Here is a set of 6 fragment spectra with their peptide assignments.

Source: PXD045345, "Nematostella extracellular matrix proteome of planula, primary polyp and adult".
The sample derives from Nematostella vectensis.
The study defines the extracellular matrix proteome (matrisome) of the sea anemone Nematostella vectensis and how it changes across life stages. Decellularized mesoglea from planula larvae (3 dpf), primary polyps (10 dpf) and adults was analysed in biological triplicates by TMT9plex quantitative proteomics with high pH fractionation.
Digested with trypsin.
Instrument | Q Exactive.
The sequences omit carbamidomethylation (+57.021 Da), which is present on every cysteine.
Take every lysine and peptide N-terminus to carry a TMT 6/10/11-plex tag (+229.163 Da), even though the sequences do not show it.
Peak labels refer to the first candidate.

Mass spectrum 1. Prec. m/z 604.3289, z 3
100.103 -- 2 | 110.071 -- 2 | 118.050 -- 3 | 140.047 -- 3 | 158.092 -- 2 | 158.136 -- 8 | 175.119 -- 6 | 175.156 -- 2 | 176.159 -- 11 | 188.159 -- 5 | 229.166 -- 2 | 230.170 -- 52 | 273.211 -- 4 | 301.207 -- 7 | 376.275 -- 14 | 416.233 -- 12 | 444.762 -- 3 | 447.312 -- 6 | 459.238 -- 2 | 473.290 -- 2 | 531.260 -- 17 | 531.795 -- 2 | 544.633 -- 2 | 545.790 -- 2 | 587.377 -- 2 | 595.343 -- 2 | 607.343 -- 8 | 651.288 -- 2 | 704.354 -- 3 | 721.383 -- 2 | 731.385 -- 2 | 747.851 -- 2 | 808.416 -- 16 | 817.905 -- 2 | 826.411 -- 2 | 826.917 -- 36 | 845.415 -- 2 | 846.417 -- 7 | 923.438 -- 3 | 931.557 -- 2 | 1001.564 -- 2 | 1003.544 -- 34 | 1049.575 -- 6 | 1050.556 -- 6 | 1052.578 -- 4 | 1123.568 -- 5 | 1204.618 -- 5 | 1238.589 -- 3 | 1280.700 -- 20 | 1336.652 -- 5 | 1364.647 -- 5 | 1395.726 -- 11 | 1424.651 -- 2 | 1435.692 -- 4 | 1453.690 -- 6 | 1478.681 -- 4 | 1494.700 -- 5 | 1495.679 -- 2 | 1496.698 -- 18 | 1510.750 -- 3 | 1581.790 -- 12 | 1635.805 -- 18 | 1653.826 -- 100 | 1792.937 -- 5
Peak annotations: 376.28 -> y_1 +K | 447.31 -> y_2 +A | 607.34 -> y_3 +C | 721.38 -> y_4 +N | 808.42 -> y_5 +S | 923.44 -> y_6 +D | 1280.70 -> y_7 +K | 1395.73 -> y_8 +D | 1510.75 -> y_9 +D | 301.21 -> b_1 +A | 416.23 -> b_2 +D | 531.26 -> b_3 +D | 444.76 -> b_4²⁺ +K | 1003.54 -> b_5 +D | 545.79 -> b_6²⁺ +S | 1204.62 -> b_7 +N | 1364.65 -> b_8 +C | 1435.69 -> b_9 +A | 704.35 -> y_4-NH3 | 273.21 -> a_1 | 1336.65 -> a_8 | 230.17 -> whole tag
Leading candidate: ADDKDSNCAK
How sure: strong, 90%
Other contenders: none found
Share of listed intensity explained: 43% | Measured neutral mass: 1809.965 Da | Residues the ladder does not order: none

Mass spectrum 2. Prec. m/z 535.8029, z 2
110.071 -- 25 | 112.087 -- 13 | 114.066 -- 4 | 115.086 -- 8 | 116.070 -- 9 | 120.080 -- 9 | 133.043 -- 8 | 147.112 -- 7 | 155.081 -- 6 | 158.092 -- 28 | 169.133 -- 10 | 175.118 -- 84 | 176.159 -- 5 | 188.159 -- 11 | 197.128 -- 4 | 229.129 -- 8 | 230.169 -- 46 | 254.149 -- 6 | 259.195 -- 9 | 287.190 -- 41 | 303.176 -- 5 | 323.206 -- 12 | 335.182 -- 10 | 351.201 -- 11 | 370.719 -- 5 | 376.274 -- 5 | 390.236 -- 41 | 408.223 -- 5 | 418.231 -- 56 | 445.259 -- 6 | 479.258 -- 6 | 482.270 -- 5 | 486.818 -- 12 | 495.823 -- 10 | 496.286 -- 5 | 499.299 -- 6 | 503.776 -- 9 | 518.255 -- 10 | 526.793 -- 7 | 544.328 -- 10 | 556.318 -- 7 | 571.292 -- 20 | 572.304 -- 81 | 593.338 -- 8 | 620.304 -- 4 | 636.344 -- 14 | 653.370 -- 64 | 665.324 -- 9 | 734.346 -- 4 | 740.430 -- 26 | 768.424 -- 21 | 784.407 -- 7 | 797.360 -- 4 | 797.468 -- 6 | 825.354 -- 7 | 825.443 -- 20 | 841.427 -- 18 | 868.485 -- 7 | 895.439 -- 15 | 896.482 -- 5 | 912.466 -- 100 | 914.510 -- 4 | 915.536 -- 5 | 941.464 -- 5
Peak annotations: 175.12 -> y_1 +R | 303.18 -> y_3 +GA | 499.30 -> y_5 +PV | 556.32 -> y_6 +G | 653.37 -> y_7 +P | 784.41 -> y_8 +M | 287.19 -> b_1 +G | 418.23 -> b_2 +M | 572.30 -> b_4 +PG | 768.42 -> b_6 +PV | 825.44 -> b_7 +G | 896.48 -> b_8 +A | 158.09 -> y_1-NH3 | 229.13 -> y_2-NH3 | 482.27 -> y_5-NH3 | 636.34 -> y_7-NH3 | 259.20 -> a_1 | 390.24 -> a_2 | 740.43 -> a_6 | 868.49 -> a_8 | 526.79 -> precursor-H2O²⁺ | 155.08 -> internal PG | 169.13 -> internal PV-CO | 197.13 -> internal PV | 254.15 -> internal GPV | 351.20 -> internal PGPV | 408.22 -> internal PGPVG | 479.26 -> internal PGPVGA | 112.09 -> immonium R-NH3 | 230.17 -> whole tag
Leading candidate: GMPGPVGAR
How sure: very strong, 99%
Other contenders: none found
Share of listed intensity explained: 63% | Measured neutral mass: 1069.591 Da | Residues the ladder does not order: P5-V6

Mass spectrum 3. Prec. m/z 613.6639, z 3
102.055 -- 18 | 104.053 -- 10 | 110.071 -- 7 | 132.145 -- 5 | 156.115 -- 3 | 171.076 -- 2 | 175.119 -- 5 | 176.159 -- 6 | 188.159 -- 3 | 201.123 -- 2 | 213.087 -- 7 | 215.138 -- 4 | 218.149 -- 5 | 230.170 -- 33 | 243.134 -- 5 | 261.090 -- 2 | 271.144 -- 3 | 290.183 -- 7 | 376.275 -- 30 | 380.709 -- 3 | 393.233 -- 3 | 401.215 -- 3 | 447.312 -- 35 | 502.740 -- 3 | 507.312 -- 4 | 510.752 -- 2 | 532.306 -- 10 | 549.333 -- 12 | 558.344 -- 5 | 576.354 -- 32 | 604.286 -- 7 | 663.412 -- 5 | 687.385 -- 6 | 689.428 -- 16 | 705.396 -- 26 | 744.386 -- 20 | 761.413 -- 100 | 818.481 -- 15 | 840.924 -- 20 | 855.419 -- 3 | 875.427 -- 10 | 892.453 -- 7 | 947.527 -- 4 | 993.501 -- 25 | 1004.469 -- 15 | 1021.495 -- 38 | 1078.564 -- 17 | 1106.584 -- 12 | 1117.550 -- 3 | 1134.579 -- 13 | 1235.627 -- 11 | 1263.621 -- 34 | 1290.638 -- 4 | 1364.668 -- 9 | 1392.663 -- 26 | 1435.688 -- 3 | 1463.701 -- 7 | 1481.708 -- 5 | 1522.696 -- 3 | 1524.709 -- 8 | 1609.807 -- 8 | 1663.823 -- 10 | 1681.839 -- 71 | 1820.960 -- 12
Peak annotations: 376.28 -> y_1 +K | 447.31 -> y_2 +A | 576.35 -> y_3 +E | 705.40 -> y_4 +E | 818.48 -> y_5 +L | 947.53 -> y_6 +E | 1078.56 -> y_7 +M | 1290.64 -> y_9 +PD | 393.23 -> b_1 +Y | 549.33 -> b_2 +R | 761.41 -> b_4 +PD | 892.45 -> b_5 +M | 1021.50 -> b_6 +E | 1134.58 -> b_7 +L | 1263.62 -> b_8 +E | 1392.66 -> b_9 +E | 1463.70 -> b_10 +A | 558.34 -> y_3-H2O | 687.39 -> y_4-H2O | 532.31 -> b_2-NH3 | 744.39 -> b_4-NH3 | 875.43 -> b_5-NH3 | 1004.47 -> b_6-NH3 | 502.74 -> b_6-NH3²⁺ | 1117.55 -> b_7-NH3 | 993.50 -> a_6 | 1106.58 -> a_7 | 1235.63 -> a_8 | 1364.67 -> a_9 | 213.09 -> internal PD | 215.14 -> internal EL-CO | 243.13 -> internal EL | 261.09 -> internal ME | 102.06 -> immonium E | 104.05 -> immonium M | 230.17 -> whole tag
Leading candidate: YRPDMELEEAK
How sure: very strong, 99%
Other contenders: none found
Share of listed intensity explained: 73% | Measured neutral mass: 1837.970 Da | Residues the ladder does not order: P3-D4

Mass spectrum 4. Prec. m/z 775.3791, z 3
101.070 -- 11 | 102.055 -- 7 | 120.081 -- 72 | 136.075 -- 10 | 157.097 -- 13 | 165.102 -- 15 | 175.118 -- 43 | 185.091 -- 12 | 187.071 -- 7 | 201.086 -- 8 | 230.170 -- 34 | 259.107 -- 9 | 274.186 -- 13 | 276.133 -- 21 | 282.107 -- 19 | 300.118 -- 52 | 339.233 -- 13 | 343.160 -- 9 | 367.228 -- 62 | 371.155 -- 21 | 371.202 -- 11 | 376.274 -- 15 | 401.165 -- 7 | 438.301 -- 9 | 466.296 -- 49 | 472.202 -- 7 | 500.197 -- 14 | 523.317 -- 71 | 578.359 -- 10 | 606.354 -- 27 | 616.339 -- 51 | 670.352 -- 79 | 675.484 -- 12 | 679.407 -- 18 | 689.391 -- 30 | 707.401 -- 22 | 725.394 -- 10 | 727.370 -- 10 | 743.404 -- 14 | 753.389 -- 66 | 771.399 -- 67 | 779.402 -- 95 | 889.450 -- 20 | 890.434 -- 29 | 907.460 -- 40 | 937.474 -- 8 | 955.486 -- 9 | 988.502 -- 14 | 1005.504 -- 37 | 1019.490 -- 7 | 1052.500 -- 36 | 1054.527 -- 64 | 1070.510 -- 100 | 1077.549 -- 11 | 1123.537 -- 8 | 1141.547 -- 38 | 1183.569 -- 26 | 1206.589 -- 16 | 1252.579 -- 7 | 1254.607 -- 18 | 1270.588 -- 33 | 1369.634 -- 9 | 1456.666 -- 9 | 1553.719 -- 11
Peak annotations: 175.12 -> y_1 +R | 274.19 -> y_2 +V | 616.34 -> y_5 +LDN | 779.40 -> y_6 +Y | 907.46 -> y_7 +Q | 1054.53 -> y_8 +F | 1183.57 -> y_9 +E | 1254.61 -> y_10 +A | 1369.63 -> y_11 +D | 1456.67 -> y_12 +S | 1553.72 -> y_13 +P | 367.23 -> b_1 +H | 466.30 -> b_2 +V | 523.32 -> b_3 +G | 670.35 -> b_4 +M(+15.99) | 771.40 -> b_5 +T | 955.49 -> b_7 +PS | 1070.51 -> b_8 +D | 1141.55 -> b_9 +A | 1270.59 -> b_10 +E | 371.20 -> y_3-NH3 | 889.45 -> y_7-H2O | 890.43 -> y_7-NH3 | 606.35 -> b_4-CH4SO | 707.40 -> b_5-CH4SO | 753.39 -> b_5-H2O | 937.47 -> b_7-H2O | 1052.50 -> b_8-H2O | 1077.55 -> b_9-CH4SO | 1123.54 -> b_9-H2O | 1206.59 -> b_10-CH4SO | 1252.58 -> b_10-H2O | 339.23 -> a_1 | 438.30 -> a_2 | 743.40 -> a_5 | 157.10 -> internal VG | 185.09 -> internal PS | 187.07 -> internal DA | 201.09 -> internal AE | 276.13 -> internal FQ | 282.11 -> internal PSD-H2O | 300.12 -> internal PSD | 343.16 -> internal LDN | 371.16 -> internal PSDA | 401.17 -> internal TPSD | 500.20 -> internal PSDAE | 101.07 -> immonium Q | 102.06 -> immonium E | 120.08 -> immonium F | 136.08 -> immonium Y | 230.17 -> whole tag
Leading candidate: HVGM(+15.99)TPSDAEFQYLDNVR
How sure: very strong, 99%
Other contenders: none found
Share of listed intensity explained: 89% | Measured neutral mass: 2323.115 Da | Residues the ladder does not order: L14-N16

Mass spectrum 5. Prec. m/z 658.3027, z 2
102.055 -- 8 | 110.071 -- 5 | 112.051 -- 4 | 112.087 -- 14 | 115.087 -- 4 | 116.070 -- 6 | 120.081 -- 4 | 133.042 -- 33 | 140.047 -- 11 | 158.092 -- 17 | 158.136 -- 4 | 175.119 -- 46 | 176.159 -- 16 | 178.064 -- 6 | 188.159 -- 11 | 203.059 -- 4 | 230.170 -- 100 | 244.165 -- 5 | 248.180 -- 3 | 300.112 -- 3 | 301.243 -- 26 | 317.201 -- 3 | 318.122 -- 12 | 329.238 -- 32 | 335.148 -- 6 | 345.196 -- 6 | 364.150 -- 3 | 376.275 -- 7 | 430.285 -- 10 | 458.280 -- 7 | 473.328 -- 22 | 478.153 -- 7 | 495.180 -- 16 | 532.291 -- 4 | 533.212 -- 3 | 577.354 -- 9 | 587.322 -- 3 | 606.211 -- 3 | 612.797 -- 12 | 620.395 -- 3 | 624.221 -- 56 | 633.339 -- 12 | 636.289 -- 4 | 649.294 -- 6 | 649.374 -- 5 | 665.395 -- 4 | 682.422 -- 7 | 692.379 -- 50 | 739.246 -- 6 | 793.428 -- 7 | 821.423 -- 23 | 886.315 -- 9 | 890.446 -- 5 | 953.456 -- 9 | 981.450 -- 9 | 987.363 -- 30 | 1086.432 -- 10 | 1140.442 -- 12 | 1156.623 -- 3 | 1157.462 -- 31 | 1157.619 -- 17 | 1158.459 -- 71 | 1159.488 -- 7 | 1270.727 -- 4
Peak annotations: 175.12 -> y_1 +R | 335.15 -> y_2 +C | 495.18 -> y_3 +C | 624.22 -> y_4 +E | 739.25 -> y_5 +D | 886.32 -> y_6 +F | 987.36 -> y_7 +T | 329.24 -> b_1 +V | 430.29 -> b_2 +T | 577.35 -> b_3 +F | 692.38 -> b_4 +D | 821.42 -> b_5 +E | 981.45 -> b_6 +C | 158.09 -> y_1-NH3 | 318.12 -> y_2-NH3 | 478.15 -> y_3-NH3 | 606.21 -> y_4-H2O | 301.24 -> a_1 | 793.43 -> a_5 | 953.46 -> a_6 | 649.29 -> precursor-H2O²⁺ | 364.15 -> internal TFD | 102.06 -> immonium E | 112.09 -> immonium R-NH3 | 120.08 -> immonium F | 133.04 -> immonium C(cam) | 230.17 -> whole tag
Leading candidate: VTFDECCR
How sure: very strong, 99%
Other contenders: none found
Share of listed intensity explained: 62% | Measured neutral mass: 1314.591 Da | Residues the ladder does not order: none

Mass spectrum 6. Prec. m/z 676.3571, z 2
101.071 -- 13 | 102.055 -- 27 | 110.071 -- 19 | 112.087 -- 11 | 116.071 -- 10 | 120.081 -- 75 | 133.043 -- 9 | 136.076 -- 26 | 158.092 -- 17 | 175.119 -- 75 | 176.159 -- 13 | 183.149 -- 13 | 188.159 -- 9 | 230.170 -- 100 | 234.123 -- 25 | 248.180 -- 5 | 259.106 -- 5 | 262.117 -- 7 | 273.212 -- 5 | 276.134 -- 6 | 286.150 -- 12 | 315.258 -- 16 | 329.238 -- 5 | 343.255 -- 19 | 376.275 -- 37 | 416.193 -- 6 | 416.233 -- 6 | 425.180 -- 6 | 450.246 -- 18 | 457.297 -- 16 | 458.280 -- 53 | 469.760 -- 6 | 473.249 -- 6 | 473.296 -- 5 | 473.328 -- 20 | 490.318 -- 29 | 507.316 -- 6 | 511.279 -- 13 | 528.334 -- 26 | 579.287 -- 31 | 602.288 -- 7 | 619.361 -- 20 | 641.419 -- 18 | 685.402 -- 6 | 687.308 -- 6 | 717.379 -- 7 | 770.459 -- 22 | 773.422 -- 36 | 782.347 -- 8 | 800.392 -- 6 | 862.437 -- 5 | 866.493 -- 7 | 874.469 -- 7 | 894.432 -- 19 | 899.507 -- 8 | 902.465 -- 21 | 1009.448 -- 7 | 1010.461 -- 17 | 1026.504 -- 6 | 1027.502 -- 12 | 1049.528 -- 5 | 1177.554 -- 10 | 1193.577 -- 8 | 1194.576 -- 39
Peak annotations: 175.12 -> y_1 +R | 450.25 -> y_3 +FQ | 579.29 -> y_4 +E | 894.43 -> y_7 +ISD | 1009.45 -> y_8 +D | 343.26 -> b_1 +L | 458.28 -> b_2 +D | 773.42 -> b_5 +ISD | 902.47 -> b_6 +E | 1049.53 -> b_7 +F | 158.09 -> y_1-NH3 | 286.15 -> y_2-NH3 | 315.26 -> a_1 | 874.47 -> a_6 | 101.07 -> immonium Q | 102.06 -> immonium E | 112.09 -> immonium R-NH3 | 120.08 -> immonium F | 230.17 -> whole tag
Leading candidate: LDISDEFQR
How sure: very strong, 99%
Other contenders: none found
Share of listed intensity explained: 51% | Measured neutral mass: 1350.700 Da | Residues the ladder does not order: I3-D5